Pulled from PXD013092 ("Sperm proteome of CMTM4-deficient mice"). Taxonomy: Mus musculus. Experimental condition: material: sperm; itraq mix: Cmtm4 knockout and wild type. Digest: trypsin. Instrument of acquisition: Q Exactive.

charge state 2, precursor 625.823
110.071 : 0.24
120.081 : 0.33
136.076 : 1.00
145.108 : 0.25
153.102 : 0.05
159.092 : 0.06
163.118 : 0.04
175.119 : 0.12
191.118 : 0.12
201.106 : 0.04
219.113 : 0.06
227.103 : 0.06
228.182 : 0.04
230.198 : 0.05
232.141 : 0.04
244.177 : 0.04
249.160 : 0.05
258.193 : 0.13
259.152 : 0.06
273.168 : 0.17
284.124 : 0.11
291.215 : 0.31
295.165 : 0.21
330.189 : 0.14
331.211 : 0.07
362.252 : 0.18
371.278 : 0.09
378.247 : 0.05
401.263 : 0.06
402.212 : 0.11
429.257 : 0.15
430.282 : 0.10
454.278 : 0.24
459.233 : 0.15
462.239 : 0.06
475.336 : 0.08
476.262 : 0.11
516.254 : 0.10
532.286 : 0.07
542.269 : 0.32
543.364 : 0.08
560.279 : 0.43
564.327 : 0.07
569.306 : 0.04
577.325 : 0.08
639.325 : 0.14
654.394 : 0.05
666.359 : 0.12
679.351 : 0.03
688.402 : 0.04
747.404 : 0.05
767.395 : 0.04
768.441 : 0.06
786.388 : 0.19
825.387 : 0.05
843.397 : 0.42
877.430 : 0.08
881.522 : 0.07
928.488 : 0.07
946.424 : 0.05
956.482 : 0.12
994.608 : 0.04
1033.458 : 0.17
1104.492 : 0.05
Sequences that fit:
1) (itraq4)-QEGTPEGLYL: confident
Modified residues: an iTRAQ 4-plex tag on the N-terminus
Formula: C53[13C]3H87N12[15N]O19
Bond coverage: 6 of 9
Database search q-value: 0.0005
Protein match: 26S proteasome regulatory subunit 4 (Psmc1, P62192)
Protein positions: 431-440
Taxon: Mus musculus
Observed mass: 1249.631 Da
Order not fixed by the main ion series: P5-G7, Y9-L10
Interpreted peaks: 295.165 [y2], 273.168 [b1], 402.212 [b2], 459.233 [b3], 560.279 [b4], 843.397 [b7], 956.482 [b8], 542.269 [b4-H2O], 639.325 [b5-H2O], 825.387 [b7-H2O], 532.286 [a4], 928.488 [a8], 227.103 [int PE], 284.124 [int PEG], 136.076 [Y immonium], 145.108 [tag ion]